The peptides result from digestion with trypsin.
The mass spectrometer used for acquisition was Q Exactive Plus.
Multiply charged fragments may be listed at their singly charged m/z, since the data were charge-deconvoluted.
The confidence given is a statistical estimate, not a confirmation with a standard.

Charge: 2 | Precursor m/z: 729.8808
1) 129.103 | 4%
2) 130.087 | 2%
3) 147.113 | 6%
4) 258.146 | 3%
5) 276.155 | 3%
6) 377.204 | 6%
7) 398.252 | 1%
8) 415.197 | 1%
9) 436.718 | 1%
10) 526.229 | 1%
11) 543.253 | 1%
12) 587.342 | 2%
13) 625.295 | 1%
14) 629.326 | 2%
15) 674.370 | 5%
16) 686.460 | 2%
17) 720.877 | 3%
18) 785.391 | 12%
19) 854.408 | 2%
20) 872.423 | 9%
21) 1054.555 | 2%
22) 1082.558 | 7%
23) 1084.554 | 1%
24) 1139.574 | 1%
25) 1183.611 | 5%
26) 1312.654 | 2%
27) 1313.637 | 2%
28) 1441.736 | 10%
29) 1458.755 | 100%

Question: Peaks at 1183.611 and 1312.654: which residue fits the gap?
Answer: The gap amounts to 129.043; the matching residue is glutamate (E) at residue mass 129.043.

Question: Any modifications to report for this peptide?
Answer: None.

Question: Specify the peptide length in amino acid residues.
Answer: The peptide is 13 residues long.

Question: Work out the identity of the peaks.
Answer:
| m/z | ion |
|---|---|
| 1458.755 | parent |
| 785.391 | b7 |
| 872.423 | b8 |
| 1082.558 | b10 |
| 377.204 | y3 |
| 147.113 | y1 |
| 674.370 | y6 |
| 1183.611 | b11 |
| 129.103 | y1-H2O |
| 720.877 | parent-H2O^2 |
| 276.155 | y2 |
| 258.146 | y2-H2O |
| 130.087 | y1-NH3 |
| 1312.654 | b12 |
| 587.342 | y5 |
| 854.408 | b8-H2O |
| 436.718 | b8^2 |
| 398.252 | b3 |

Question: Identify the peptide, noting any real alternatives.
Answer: RIQGQSDSPLTEK (very high, 99%)

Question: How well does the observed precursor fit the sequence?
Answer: The deviation from the calculated m/z of 729.8810 is -0.3 ppm.

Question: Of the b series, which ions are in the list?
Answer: b3, b7, b8, b10, b11 and b12.

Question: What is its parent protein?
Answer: Phosphoglycerate mutase (cobC, A0A377M8J8), residues 19 to 31; the same sequence is also encoded elsewhere (other genes: 1).

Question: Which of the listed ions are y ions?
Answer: y1, y2, y3, y5 and y6.